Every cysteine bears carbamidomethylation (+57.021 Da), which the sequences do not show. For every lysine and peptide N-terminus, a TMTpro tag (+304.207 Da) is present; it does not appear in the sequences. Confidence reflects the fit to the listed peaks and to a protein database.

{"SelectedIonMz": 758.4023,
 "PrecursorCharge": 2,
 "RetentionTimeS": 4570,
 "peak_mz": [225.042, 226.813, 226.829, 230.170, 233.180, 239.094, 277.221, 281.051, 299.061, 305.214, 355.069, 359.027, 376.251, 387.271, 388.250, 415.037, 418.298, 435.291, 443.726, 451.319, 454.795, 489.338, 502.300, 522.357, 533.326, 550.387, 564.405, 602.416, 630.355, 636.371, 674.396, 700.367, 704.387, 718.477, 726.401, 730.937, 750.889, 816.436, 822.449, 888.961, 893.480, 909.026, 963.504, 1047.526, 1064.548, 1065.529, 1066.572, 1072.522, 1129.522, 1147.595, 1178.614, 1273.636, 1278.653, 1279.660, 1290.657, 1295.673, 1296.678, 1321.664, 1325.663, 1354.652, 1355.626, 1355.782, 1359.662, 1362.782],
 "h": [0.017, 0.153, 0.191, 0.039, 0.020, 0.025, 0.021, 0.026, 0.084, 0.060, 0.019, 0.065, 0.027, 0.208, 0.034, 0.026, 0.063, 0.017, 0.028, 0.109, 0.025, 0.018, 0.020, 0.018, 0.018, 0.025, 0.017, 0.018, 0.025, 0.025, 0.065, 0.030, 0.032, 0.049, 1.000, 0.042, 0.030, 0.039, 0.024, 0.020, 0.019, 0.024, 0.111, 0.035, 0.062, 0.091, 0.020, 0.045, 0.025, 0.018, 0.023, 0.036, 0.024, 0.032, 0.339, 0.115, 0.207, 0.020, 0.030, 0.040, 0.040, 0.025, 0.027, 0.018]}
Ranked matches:
- M(ox)TFWAGDLVR (high, 90%)
Mods: oxidation on M1
Elemental formula: C63[13C]7H107N15[15N]2O18S
Bond coverage: 6 of 9
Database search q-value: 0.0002
From protein: NADH dehydrogenase I chain L (nuoL, Q6MGN6)
Order not fixed by the main ion series: A5-G6, L8-R10
Fragment assignments: y3 = 387.27, y4 = 502.30, y6 = 630.36, y7 = 816.44, y8 = 963.50, y9 = 1064.55, b3 = 700.37, b7 = 1129.52, y9-NH3 = 1047.53, b3-CH4SO = 636.37, b4-CH4SO = 822.45, b5-CH4SO = 893.48, b7-CH4SO = 1065.53, b8-CH4SO = 1178.61, prec-CH4SO^2 = 726.40, intact tag = 305.21

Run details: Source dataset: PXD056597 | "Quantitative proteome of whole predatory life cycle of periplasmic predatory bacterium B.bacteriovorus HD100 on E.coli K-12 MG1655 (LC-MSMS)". Taxonomy: Bdellovibrio bacteriovorus HD100. Digested with trypsin. Instrument used: Orbitrap Fusion Lumos.